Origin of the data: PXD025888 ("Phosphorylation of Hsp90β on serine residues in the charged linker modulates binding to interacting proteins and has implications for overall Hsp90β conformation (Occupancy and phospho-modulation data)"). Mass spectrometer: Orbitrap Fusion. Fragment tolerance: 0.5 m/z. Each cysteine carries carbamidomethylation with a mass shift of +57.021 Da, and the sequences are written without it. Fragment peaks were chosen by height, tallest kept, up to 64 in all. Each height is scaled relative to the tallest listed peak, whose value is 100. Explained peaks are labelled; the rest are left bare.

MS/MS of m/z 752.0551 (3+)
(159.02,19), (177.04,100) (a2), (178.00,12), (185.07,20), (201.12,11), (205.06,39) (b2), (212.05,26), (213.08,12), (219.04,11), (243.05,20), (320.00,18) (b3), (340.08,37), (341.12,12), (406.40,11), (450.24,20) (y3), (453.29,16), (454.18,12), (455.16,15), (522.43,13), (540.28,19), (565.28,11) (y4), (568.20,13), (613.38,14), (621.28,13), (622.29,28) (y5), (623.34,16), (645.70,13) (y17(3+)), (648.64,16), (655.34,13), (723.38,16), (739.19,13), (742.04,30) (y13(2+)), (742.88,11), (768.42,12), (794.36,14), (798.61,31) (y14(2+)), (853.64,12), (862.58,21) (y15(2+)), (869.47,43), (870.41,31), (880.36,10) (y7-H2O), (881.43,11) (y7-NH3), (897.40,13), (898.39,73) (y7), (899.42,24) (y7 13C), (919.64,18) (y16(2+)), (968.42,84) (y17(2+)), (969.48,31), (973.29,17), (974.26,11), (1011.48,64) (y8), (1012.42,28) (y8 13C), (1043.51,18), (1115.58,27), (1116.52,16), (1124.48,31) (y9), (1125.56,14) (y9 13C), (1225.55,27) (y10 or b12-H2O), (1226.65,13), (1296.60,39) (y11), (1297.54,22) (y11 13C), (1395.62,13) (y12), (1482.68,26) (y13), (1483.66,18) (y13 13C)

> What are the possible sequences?
GFDPNQLSVATLLFEGDR(+10.01)EK(+8.01)
Confidence: 0.99